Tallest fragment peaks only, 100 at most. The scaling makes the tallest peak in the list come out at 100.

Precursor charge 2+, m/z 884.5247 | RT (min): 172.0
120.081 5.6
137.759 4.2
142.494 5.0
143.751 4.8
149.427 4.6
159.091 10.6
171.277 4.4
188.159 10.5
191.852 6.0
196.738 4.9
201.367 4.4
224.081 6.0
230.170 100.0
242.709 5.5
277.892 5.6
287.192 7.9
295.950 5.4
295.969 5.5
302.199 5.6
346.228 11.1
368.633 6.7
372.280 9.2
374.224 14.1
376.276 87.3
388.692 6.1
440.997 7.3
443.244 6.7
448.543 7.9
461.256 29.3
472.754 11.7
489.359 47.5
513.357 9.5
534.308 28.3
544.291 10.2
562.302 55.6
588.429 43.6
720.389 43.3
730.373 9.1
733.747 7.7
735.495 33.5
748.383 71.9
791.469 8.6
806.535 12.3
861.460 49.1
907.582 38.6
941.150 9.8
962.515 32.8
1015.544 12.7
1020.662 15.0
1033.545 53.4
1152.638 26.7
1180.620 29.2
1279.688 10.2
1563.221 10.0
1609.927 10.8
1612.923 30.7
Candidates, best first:
1. [TMT6plex]-GSSTWLTAFVLK[TMT6plex]: 99%
Mods: a TMT 6/10/11-plex tag on the N-terminus and a TMT 6/10/11-plex tag on K12
Elemental formula: C78[13C]8H136N16[15N]2O21
Theoretical neutral mass: 1767.0337 Da
Error: +0.7 ppm
Backbone bonds with an ion: 11 of 11
Source protein: Complement C4-B (C4B, P0C0L5)
Residues: 1073-1084
Order taken from the database: none
Fragment assignments:
376.276,y1
489.359,y2
588.429,y3
735.495,y4
806.535,y5
907.582,y6
1020.662,y7
287.192,b1
374.224,b2
461.256,b3
562.302,b4
748.383,b5
861.460,b6
962.515,b7
1033.545,b8
1180.620,b9
1279.688,b10
443.244,b3-H2O
544.291,b4-H2O
730.373,b5-H2O
1015.544,b8-H2O
346.228,a2
534.308,a4
720.389,a5
120.081,imm. F
159.091,imm. W
230.170,intact tag

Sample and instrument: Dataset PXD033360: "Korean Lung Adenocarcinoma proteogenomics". Biological source: Homo sapiens. Sample conditions: material: lung tissue; clinical group: never-smoker lung adenocarcinoma without EGFR or ALK alteration; extract: tryptic peptides, high-pH reversed-phase fraction, global proteome; fraction: 6. The digest was prepared with trypsin. Instrument and fragmentation method: Q Exactive, HCD.